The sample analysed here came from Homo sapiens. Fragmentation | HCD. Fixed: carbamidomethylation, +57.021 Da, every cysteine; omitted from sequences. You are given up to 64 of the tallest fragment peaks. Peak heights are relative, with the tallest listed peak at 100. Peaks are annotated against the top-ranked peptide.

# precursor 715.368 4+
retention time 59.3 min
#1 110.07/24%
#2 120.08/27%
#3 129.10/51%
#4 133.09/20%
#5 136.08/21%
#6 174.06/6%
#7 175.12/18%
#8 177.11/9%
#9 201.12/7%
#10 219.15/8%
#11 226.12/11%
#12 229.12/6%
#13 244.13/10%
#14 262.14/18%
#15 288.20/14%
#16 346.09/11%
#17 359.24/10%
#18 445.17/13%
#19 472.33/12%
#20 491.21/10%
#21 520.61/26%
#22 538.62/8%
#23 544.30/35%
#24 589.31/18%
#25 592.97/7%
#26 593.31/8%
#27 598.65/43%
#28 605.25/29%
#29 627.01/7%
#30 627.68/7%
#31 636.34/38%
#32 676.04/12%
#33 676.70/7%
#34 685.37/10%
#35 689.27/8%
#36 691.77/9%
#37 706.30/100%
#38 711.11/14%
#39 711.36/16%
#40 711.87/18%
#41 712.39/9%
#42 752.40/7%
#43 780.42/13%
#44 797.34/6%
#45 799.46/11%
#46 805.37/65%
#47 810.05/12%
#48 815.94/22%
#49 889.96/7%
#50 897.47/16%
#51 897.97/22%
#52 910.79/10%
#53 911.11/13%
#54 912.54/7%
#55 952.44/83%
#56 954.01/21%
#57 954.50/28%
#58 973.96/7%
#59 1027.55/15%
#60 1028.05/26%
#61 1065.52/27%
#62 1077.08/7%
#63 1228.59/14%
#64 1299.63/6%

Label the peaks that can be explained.
262.14 y2+, 491.21 y4+, 605.25 y5+, 706.30 y6+, 805.37 y7+, 952.44 y8+, 1065.52 y9+, 1228.59 y10+, 1299.63 y11+, 973.96 y16++, 910.79 y23+++, 244.13 b2+, 799.46 b7+, 912.54 b8+, 780.42 b13++, 520.61 b13+++, 815.94 b14++, 544.30 b14+++, 897.47 b15++, 598.65 b15+++, 954.01 b16++, 636.34 b16+++, 1027.55 b17++, 685.37 b17+++, 1077.08 b18++, 689.27 y6-NH3+, 226.12 b2-H2O+, 711.11 precursor-NH3++++, 201.12 int(VT), 229.12 int(DL), 445.17 int(TNND), 110.07 H immonium, 120.08 F immonium, 136.08 Y immonium, 711.36 precursor-NH3++++ M+1, 897.97 b15++ M+1, 1028.05 b17++ M+1

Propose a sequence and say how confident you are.
- KDLVETLLHEMIHAYLFVTNNDKD (0.99)

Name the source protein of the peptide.
DNA-dependent metalloprotease SPRTN (SPRTN, Q9H040), residues 103 to 126.

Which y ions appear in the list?
y2, y4, y5, y6, y7, y8, y9, y10, y11, y16 and y23.

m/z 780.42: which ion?
Peak m/z 780.42 -> b13++: the first 13 residues (KDLVETLLHEMIH), charge 2+.